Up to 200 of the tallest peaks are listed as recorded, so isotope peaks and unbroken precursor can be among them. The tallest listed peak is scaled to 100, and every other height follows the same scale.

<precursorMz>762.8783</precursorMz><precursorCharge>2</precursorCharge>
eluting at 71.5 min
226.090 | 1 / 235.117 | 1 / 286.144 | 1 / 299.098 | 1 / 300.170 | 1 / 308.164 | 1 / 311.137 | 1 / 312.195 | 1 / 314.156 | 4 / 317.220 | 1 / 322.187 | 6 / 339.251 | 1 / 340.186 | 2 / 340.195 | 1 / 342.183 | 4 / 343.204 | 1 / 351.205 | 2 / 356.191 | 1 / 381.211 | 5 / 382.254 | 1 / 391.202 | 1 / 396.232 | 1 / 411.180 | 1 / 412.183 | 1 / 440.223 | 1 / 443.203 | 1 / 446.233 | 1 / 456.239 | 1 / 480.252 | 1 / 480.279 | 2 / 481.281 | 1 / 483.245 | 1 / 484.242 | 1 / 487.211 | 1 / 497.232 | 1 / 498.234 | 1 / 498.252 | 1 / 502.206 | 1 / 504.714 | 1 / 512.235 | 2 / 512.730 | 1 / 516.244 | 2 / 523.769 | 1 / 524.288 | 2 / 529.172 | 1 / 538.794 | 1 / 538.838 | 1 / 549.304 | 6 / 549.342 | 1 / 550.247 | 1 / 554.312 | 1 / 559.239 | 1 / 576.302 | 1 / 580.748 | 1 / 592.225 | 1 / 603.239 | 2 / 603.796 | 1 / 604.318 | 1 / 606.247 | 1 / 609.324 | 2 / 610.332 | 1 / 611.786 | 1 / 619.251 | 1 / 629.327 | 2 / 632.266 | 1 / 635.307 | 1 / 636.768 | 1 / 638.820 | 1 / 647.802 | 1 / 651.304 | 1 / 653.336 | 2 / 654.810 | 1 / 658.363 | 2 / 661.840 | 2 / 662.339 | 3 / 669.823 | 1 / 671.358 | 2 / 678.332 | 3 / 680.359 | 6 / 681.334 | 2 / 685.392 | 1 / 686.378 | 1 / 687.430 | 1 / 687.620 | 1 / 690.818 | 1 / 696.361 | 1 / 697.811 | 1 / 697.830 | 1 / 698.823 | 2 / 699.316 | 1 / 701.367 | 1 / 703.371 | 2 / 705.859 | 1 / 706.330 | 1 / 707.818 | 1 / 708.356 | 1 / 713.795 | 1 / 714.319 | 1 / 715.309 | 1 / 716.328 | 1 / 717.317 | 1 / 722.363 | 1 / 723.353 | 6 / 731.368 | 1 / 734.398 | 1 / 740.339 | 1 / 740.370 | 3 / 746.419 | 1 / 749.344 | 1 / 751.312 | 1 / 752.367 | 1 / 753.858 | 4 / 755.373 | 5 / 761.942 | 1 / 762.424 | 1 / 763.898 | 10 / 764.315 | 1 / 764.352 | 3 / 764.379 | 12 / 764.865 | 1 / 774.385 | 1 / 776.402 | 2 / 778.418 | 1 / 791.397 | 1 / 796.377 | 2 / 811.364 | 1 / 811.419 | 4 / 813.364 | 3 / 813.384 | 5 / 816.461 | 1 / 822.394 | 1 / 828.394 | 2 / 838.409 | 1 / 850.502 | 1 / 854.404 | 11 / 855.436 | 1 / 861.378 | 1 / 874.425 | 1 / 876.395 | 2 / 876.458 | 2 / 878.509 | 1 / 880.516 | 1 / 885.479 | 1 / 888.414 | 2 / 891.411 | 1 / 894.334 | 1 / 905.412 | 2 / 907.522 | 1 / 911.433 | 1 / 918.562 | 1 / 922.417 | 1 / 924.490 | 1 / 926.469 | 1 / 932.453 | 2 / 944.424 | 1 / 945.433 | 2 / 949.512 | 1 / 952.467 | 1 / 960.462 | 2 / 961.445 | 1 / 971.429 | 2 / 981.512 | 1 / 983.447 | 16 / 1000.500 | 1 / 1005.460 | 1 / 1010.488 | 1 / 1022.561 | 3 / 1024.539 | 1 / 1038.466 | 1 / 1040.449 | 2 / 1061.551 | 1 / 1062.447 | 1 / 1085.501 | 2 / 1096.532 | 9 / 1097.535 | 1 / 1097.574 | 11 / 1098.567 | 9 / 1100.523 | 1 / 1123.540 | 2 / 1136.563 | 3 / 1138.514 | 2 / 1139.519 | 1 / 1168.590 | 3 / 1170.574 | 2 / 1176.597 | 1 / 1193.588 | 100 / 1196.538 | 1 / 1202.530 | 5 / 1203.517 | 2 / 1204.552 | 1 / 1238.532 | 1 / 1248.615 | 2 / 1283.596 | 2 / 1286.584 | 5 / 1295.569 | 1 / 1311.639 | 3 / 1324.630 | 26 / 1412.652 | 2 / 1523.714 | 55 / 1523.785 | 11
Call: LSMPIEC[Propionamide]AEVFSK (secure)
Modified residues: propionamide on C7
Elemental formula: C67H109N15O21S2
Calculated monoisotopic mass: 1523.7364 Da
Backbone bonds with an ion: 10 of 12
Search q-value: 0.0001
Protein match: Ryanodine receptor 2 (RYR2, Q92736)
Protein's organism: Homo sapiens
Neutral mass: 1523.742 Da
Order not fixed by the main ion series: F11-K13
Ions assigned: 314.156 = b3-18; 340.186 = int PIE; 342.183 = int MPI; 381.211 = y3; 480.279 = y4; 481.281 = y4 iso1; 524.288 = b5-18; 609.324 = y5; 653.336 = b6-18; 662.339 = y6-18; 680.359 = y6; 697.811 = y12-17^2; 706.330 = y12^2; 753.858 = prec-18^2; 854.404 = y7; 983.447 = y8; 1096.532 = y9; 1097.535 = y9 iso1; 1193.588 = y10; 1324.630 = y11

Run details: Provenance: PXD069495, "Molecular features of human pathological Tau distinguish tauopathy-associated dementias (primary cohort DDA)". Source species: Homo sapiens. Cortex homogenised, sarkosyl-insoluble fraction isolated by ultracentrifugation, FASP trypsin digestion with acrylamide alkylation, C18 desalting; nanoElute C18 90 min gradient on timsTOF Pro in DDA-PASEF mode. Sample details: material: cerebral cortex; clinical group: chronic traumatic encephalopathy; extract: sarkosyl-insoluble fraction. Protease for the digest: trypsin. Instrument used: timsTOF Pro.